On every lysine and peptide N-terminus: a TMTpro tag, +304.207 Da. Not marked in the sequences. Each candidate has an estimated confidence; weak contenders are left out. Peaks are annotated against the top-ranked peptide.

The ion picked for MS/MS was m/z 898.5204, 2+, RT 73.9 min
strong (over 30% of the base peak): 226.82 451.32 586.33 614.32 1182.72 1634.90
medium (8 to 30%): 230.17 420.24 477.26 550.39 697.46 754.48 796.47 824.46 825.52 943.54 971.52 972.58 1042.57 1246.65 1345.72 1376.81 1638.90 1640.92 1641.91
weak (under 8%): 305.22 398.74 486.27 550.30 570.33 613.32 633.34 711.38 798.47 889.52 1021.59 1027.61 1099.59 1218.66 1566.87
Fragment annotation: 451.32 -> y1 | 550.39 -> y2 | 697.46 -> y3 | 754.48 -> y4 | 825.52 -> y5 | 972.58 -> y6 | 1182.72 -> y8 | 1376.81 -> y10 | 420.24 -> b1 | 477.26 -> b2 | 614.32 -> b3 | 711.38 -> b4 | 824.46 -> b5 | 971.52 -> b6 | 486.27 -> b6++ | 1042.57 -> b7 | 1099.59 -> b8 | 550.30 -> b8++ | 1246.65 -> b9 | 1345.72 -> b10 | 586.33 -> a3 | 796.47 -> a5 | 1218.66 -> a9 | 889.52 -> p-H2O++ | 633.34 -> PLFAGF internal | 305.22 -> whole tag
Proposed sequence: DGHPLFAGFVK (prob. 99%)
Elemental formula: C73[13C]14H132N16[15N]4O20
Calculated monoisotopic mass: 1795.0278 Da
Error: -0.9 ppm
Matched intensity: 73%
Cleavages seen: 10 of 10
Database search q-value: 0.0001
Observed mass: 1795.026 Da
Residues whose order the peaks leave open: none

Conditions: The protein sample was treated with trypsin for digestion. MS instrument: Orbitrap Fusion Lumos.